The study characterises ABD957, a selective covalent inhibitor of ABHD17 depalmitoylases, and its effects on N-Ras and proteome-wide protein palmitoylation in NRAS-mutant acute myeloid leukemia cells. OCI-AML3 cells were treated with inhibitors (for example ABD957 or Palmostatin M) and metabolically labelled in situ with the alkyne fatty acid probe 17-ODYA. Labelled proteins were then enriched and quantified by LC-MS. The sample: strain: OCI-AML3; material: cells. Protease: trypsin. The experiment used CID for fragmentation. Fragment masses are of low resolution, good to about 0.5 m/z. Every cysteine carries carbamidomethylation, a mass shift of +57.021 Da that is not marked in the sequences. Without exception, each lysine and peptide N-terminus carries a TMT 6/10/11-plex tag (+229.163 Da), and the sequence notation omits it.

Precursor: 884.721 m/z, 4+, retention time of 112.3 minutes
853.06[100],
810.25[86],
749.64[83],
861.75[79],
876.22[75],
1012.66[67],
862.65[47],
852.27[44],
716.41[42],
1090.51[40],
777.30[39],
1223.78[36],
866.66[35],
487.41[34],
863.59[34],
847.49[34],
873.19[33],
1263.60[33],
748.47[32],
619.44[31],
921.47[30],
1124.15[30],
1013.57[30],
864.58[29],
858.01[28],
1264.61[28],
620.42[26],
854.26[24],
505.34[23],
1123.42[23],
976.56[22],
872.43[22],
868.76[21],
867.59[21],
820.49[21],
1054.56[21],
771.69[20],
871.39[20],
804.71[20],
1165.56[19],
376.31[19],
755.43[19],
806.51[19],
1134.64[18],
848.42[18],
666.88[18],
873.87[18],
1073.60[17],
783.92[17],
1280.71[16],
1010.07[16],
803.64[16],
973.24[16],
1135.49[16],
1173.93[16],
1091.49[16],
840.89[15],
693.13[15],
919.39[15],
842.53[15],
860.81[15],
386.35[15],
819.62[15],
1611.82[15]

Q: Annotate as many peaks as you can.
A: 376.31 y1 | 505.34 y2 | 619.44 y3 | 919.39 y6 | 976.56 y7 | 1090.51 y8 | 666.88 b9^2 | 716.41 b10^2 | 803.64 b12^2 | 1280.71 b21^2 | 1073.60 y8-NH3 or b7-H2O | 1091.49 y8+i

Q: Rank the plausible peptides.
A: SGKGDSTLQVSSGLNENLTVNGGGWNEK, almost certain, 99%

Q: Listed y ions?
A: y1, y2, y3, y6, y7 and y8.

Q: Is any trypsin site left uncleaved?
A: It contains 1, located after K3.